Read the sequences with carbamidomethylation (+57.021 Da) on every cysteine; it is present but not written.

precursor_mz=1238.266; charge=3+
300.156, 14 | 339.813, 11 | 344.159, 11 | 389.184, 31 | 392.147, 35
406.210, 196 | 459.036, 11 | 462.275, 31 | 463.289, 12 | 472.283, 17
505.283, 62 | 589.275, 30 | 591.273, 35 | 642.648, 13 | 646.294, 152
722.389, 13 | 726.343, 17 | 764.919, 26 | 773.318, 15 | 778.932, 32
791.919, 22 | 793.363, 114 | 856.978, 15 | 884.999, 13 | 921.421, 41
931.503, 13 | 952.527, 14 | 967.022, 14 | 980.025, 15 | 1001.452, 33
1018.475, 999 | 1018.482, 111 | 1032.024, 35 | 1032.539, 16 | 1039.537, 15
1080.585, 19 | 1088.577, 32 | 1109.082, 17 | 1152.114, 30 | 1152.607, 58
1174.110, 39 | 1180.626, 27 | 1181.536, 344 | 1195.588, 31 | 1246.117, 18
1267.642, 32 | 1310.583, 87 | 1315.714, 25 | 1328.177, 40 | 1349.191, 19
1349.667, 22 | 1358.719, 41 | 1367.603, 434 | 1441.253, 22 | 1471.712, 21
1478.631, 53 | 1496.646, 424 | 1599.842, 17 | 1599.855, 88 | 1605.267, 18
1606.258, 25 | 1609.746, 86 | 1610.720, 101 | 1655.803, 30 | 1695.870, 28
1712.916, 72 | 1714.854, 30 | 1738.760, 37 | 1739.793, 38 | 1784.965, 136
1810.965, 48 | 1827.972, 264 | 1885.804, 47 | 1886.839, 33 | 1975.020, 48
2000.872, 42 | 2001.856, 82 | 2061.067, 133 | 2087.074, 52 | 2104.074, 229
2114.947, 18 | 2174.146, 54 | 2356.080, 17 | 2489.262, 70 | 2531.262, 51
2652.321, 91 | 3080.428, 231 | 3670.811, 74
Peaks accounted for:
* 589.275 = y5
* 646.294 = y6 +G
* 793.363 = y7 +F
* 921.421 = y8 +Q
* 1018.475 = y9 +P
* 1181.536 = y10 +Y
* 591.273 = y10++
* 1310.583 = y11 +E
* 1367.603 = y12 +G
* 1496.646 = y13 +E
* 1609.746 = y14 +I
* 1738.760 = y15 +E
* 2000.872 = y17 +DF
* 3080.428 = y27
* 406.210 = b3 +YAK(carb)
* 505.283 = b4 +V
* 1358.719 = b11
* 764.919 = b13++ +GL
* 1599.855 = b14 +A
* 1712.916 = b15 +I
* 856.978 = b15++
* 1827.972 = b16 +D
* 1975.020 = b17 +F
* 2104.074 = b18 +E
* 1109.082 = b19++ +I
* 344.159 = y3-NH3
* 1001.452 = y9-NH3
* 1478.631 = y13-H2O
* 389.184 = b3-NH3
* 791.919 = b14-NH3++
* 1810.965 = b16-NH3
* 2087.074 = b18-NH3
* 300.156 = int(AID)
* 392.147 = int(DFE)
* 726.343 = int(PIRDED)
* 2001.856 = y17 M+1
ID: YAK(carb)VKPIRDEDGLAIDFEIEGEYPQFGNNDAR
Certainty: strong, 85%
Lower-ranked matches: (carb)-YAKVKPIRDEDGLAIDFEIEGEYPQFGNNDAR (very weak, 5%)
The site of the modification is ambiguous.
Modifications: carbamylation on K3
Formula: C164H246N44O55
Explained intensity: 71%
Bonds covered: 19 of 31
Measured neutral mass: 3711.776 Da
Order taken from the database: Y1-K3, P6-D11, G12-L13, N28-R32

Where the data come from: Taxonomy: Enterobacter cloacae. Experimental condition: strain: ATCC 23355; material: cell lysate; extract: streptavidin enrichment of click-labelled proteins. The proteins had been digested by trypsin. Spectra were acquired on Q Exactive Plus. The peak lists were processed by MaxQuant, which moves fragments of known charge to their 1+ m/z.